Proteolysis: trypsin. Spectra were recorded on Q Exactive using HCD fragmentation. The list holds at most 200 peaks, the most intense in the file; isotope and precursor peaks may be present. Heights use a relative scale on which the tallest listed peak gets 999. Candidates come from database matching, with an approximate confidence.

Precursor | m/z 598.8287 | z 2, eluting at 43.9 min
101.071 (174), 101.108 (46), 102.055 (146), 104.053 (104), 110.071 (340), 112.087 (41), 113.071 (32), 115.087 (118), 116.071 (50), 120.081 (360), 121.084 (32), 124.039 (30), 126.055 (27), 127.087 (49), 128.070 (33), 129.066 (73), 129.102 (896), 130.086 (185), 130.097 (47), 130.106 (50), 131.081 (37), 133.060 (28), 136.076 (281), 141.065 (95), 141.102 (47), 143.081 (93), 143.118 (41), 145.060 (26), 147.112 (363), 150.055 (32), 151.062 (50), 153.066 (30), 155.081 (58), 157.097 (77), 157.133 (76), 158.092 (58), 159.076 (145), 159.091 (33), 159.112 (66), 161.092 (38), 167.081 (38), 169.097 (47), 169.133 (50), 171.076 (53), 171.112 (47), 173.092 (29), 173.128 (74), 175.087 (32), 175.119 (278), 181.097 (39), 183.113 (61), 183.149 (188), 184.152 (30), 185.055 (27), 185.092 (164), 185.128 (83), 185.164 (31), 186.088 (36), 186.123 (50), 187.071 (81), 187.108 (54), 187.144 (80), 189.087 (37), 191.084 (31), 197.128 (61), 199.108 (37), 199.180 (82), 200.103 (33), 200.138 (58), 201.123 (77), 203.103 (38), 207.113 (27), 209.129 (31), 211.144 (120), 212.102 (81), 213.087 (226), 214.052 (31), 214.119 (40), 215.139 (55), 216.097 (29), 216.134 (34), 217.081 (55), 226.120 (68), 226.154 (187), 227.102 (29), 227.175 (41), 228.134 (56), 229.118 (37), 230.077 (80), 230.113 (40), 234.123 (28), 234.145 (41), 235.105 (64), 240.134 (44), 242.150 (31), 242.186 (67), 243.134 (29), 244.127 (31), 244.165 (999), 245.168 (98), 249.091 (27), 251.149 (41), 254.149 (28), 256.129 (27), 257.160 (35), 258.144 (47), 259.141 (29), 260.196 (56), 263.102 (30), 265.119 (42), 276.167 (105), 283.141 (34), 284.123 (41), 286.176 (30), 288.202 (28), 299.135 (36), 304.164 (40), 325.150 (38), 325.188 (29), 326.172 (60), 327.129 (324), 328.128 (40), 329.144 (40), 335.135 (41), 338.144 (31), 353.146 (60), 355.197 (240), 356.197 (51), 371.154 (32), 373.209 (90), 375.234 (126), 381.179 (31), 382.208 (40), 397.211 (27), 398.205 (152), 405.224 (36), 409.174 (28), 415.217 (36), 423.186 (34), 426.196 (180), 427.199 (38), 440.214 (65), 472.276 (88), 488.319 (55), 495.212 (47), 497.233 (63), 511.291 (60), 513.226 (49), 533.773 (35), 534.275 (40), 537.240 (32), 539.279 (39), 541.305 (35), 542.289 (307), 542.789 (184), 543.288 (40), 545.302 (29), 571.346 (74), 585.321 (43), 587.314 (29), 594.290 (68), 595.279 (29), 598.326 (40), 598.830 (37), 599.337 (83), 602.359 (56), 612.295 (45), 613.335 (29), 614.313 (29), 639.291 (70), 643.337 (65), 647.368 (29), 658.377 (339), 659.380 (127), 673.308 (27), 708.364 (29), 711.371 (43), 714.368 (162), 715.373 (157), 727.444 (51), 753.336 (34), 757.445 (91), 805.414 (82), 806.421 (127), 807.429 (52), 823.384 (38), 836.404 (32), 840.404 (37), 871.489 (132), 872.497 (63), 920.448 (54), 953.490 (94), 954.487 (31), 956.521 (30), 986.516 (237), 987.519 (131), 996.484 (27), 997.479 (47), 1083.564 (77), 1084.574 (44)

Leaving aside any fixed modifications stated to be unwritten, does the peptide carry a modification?
No.

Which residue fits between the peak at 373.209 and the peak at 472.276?
Observed 99.067, residue mass 99.068, matched to valine (V).

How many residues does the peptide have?
Its length is 11 residues.

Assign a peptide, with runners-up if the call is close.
{"LPDNVSVVEPK": "high, 99%"}

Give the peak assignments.
y1 (147.11) | y2 (244.17) | y3 (373.21) | y4 (472.28) | y5 (571.35) | y5^2+ (286.18) | y6 (658.38) | y7 (757.45) | y8 (871.49) | y9 (986.52) | y10 (1083.56) | y10^2+ (542.29) | b2 (211.14) | b3 (326.17) | b4 (440.21) | b5 (539.28) | b9 (953.49) | y1-H2O (129.10) | y1-NH3 (130.09) | y2-H2O (226.15) | y3-H2O (355.20) | y10-NH3^2+ (533.77) | b4-NH3 (423.19) | b7-NH3 (708.36) | a2 (183.15) | precursor^2+ (598.83) | internal-PDN (327.13) | internal-DNV (329.14) | internal-SVVE (415.22) | internal-PDNV (426.20) | internal-PDNVS (513.23) | internal-PDNVSV (612.30) | immonium K (101.11) | immonium E (102.06) | y1-H2O 13C (130.11) | a2 13C (184.15) | y2 13C (245.17) | y3-H2O 13C (356.20) | internal-PDNV 13C (427.20) | y10-NH3^2+ 13C (534.28) | y10^2+ 13C (542.79) | y10^2+ 13C2 (543.29) | y6 13C (659.38) | y8 13C (872.50) | b9 13C (954.49) | y9 13C (987.52) | y10 13C (1084.57)

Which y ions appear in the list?
y1, y2, y3, y4, y5, y6, y7, y8, y9 and y10.

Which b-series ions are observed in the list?
b2, b3, b4, b5 and b9.